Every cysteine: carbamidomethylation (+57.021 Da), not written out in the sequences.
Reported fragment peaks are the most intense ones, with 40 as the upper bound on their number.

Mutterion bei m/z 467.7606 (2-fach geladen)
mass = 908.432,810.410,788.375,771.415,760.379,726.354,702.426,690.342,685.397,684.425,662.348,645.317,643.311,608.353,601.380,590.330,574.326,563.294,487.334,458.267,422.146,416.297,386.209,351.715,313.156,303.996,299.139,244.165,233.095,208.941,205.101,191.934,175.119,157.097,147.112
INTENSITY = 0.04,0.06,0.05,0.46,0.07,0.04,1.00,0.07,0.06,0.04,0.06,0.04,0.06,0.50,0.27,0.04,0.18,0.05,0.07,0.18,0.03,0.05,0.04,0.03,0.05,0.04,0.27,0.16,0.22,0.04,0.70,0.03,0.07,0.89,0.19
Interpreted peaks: 147.11 = y1, 416.30 = y3, 487.33 = y4, 601.38 = y5, 702.43 = y6, 351.72 = y6++, 233.10 = b2, 685.40 = y6-NH3, 205.10 = a2
ID: TMTNALRK (almost certain, 99%)
PTMs: none; Elemental formula: C38H71N13O12S; Calculated monoisotopic mass: 933.5066 Da; Error: +0.1 ppm; Cleavages seen: 5 of 7; From protein: 26S proteasome non-ATPase regulatory subunit 3 (PSMD3, O43242); Protein's organism: Homo sapiens; Precursor neutral mass: 933.507 Da

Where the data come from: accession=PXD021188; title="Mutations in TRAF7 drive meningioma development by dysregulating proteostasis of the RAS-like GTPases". In terms of species, the sample is from Homo sapiens. Recorded for this sample: material: primary meningeal cells; extract: tryptic digest, total proteome. Digestion was done with trypsin. Measurements were performed with Q Exactive HF as the instrument.